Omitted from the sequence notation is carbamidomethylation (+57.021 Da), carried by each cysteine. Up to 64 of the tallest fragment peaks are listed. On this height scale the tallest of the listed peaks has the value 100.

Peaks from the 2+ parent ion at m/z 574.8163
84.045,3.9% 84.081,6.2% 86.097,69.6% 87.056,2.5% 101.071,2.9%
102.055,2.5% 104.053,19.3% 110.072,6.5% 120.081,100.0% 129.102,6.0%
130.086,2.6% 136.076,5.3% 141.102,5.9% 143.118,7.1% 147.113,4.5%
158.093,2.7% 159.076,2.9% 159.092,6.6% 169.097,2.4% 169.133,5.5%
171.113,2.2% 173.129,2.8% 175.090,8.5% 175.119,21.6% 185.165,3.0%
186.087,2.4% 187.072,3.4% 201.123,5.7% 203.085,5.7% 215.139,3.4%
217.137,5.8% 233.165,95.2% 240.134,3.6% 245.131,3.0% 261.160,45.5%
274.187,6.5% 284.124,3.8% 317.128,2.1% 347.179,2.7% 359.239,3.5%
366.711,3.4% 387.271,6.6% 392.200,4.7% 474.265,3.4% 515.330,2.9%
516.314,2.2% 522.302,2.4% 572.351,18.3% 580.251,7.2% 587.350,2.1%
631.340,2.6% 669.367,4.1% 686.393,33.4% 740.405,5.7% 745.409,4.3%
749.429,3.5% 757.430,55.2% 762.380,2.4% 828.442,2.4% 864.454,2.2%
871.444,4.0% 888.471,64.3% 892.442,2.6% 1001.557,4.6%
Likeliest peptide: FLMANGQLVR, probability 0.99
Modified residues: none; Mass error: +0.7 ppm; Explained intensity: 81%; Cleavages seen: 9 of 9; Residues whose order the peaks leave open: none
Labelled peaks:
84.045,3.9%(Imm-Q-NH3) 84.081,6.2%(none) 86.097,69.6%(Imm-L/I) 87.056,2.5%(Imm-N) 101.071,2.9%(Imm-Q)
102.055,2.5%(none) 104.053,19.3%(Imm-M) 110.072,6.5%(none) 120.081,100.0%(Imm-F) 129.102,6.0%(none)
130.086,2.6%(none) 136.076,5.3%(none) 141.102,5.9%(none) 143.118,7.1%(none) 147.113,4.5%(none)
158.093,2.7%(y1-NH3) 159.076,2.9%(none) 159.092,6.6%(none) 169.097,2.4%(none) 169.133,5.5%(none)
171.113,2.2%(none) 173.129,2.8%(none) 175.090,8.5%(internal MA-CO) 175.119,21.6%(y1) 185.165,3.0%(none)
186.087,2.4%(internal AN) 187.072,3.4%(none) 201.123,5.7%(none) 203.085,5.7%(internal MA) 215.139,3.4%(none)
217.137,5.8%(internal LM-CO) 233.165,95.2%(a2) 240.134,3.6%(none) 245.131,3.0%(internal LM) 261.160,45.5%(b2)
274.187,6.5%(y2) 284.124,3.8%(none) 317.128,2.1%(internal MAN) 347.179,2.7%(none) 359.239,3.5%(none)
366.711,3.4%(none) 387.271,6.6%(y3) 392.200,4.7%(b3) 474.265,3.4%(none) 515.330,2.9%(y4)
516.314,2.2%(none) 522.302,2.4%(none) 572.351,18.3%(y5) 580.251,7.2%(none) 587.350,2.1%(none)
631.340,2.6%(none) 669.367,4.1%(y6-NH3) 686.393,33.4%(y6) 740.405,5.7%(y7-NH3) 745.409,4.3%(none)
749.429,3.5%(none) 757.430,55.2%(y7) 762.380,2.4%(none) 828.442,2.4%(none) 864.454,2.2%(none)
871.444,4.0%(y8-NH3) 888.471,64.3%(y8) 892.442,2.6%(none) 1001.557,4.6%(y9)

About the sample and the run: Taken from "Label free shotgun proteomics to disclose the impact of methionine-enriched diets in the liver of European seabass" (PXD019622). Source species: Dicentrarchus labrax. Liver protein extracted in urea/thiourea/CHAPS, 2-D cleanup, SP3 preparation, Trypsin/LysC digestion; nanoLC on 50 cm C18 EASY-Spray column coupled to Q Exactive, positive DDA top-10 HCD; TOP3 precursor-intensity label-free quantification. Experimental condition: material: liver; time: 85 days of feeding. Proteins were subjected to digestion with trypsin. Measured on Q Exactive.